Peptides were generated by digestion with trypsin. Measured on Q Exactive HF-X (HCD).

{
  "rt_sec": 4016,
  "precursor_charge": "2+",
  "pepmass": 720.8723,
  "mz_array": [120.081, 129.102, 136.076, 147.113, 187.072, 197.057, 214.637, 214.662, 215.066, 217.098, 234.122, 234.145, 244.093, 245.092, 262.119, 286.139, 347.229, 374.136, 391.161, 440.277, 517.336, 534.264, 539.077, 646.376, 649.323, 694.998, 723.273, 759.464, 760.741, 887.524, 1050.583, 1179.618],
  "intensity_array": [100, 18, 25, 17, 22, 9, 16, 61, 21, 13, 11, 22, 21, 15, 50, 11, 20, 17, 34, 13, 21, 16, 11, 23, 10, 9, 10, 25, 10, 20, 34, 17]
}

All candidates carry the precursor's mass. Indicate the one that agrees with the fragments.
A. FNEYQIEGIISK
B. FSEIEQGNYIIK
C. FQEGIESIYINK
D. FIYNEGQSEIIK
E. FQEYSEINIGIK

A = FNEYQIEGIISK.

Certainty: secure
Marked peaks:
m/z 120.08: immonium F
m/z 262.12: b2
m/z 1050.58: y9
m/z 391.16: b3
m/z 136.08: immonium Y
m/z 759.46: y7
m/z 646.38: y6
m/z 234.15: y2
m/z 187.07: int EG
m/z 244.09: int NE
m/z 517.34: y5
m/z 347.23: y3
m/z 887.52: y8
m/z 129.10: y1-H2O
m/z 1179.62: y10
m/z 147.11: y1
m/z 374.14: b3-NH3
m/z 245.09: b2-NH3
m/z 234.12: a2